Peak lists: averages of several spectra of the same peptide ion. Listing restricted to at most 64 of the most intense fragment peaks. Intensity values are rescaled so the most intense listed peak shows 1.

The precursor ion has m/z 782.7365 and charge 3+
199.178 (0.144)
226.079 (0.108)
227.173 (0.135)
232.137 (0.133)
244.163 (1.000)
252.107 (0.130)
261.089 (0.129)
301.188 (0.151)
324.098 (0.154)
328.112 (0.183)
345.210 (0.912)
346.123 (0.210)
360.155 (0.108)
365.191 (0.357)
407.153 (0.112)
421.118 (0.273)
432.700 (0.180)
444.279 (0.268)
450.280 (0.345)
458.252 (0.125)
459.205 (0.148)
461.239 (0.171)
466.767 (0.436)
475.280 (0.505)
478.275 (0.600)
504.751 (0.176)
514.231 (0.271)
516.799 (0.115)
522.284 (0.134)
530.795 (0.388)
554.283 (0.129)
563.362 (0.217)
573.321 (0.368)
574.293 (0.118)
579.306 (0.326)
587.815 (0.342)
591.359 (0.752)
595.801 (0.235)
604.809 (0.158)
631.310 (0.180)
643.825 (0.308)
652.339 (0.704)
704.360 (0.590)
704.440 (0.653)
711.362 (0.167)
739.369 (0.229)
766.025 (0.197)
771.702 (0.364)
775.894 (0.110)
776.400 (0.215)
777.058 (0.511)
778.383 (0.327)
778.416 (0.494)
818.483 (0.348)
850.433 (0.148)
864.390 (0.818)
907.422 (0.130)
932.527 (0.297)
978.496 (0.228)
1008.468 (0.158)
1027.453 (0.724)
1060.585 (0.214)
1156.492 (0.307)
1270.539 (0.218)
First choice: QAPPGPRPHSVTITEFGAVGDGR
Chance of being right: 0.90
Calculated monoisotopic mass: 2345.1876 Da; Bond coverage: 6 of 22
Fragment assignments:
199.178 (0.144) ?
226.079 (0.108) ?
227.173 (0.135) ?
232.137 (0.133) y(2)
244.163 (1.000) ?
252.107 (0.130) ?
261.089 (0.129) ?
301.188 (0.151) ?
324.098 (0.154) ?
328.112 (0.183) ?
345.210 (0.912) ?
346.123 (0.210) ?
360.155 (0.108) ?
365.191 (0.357) ?
407.153 (0.112) ?
421.118 (0.273) ?
432.700 (0.180) ?
444.279 (0.268) ?
450.280 (0.345) ?
458.252 (0.125) ?
459.205 (0.148) ?
461.239 (0.171) b(9)-17(2+)
466.767 (0.436) ?
475.280 (0.505) ?
478.275 (0.600) ?
504.751 (0.176) y(10)(2+)
514.231 (0.271) ?
516.799 (0.115) ?
522.284 (0.134) ?
530.795 (0.388) ?
554.283 (0.129) b(11)-17(2+)
563.362 (0.217) ?
573.321 (0.368) ?
574.293 (0.118) y(6)
579.306 (0.326) ?
587.815 (0.342) ?
591.359 (0.752) ?
595.801 (0.235) ?
604.809 (0.158) b(12)-17(2+)
631.310 (0.180) y(7)
643.825 (0.308) ?
652.339 (0.704) y(13)-18(2+)
704.360 (0.590) ?
704.440 (0.653) ?
711.362 (0.167) ?
739.369 (0.229) ?
766.025 (0.197) ?
771.702 (0.364) ?
775.894 (0.110) b(15)-18(2+)
776.400 (0.215) b(15)-17(2+)
777.058 (0.511) parent-17(3+)
778.383 (0.327) y(8)
778.416 (0.494) ?
818.483 (0.348) ?
850.433 (0.148) ?
864.390 (0.818) ?
907.422 (0.130) y(9)
932.527 (0.297) ?
978.496 (0.228) ?
1008.468 (0.158) y(10)
1027.453 (0.724) ?
1060.585 (0.214) ?
1156.492 (0.307) ?
1270.539 (0.218) ?

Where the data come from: The material is from Zea mays. Which fragmentation method? CID.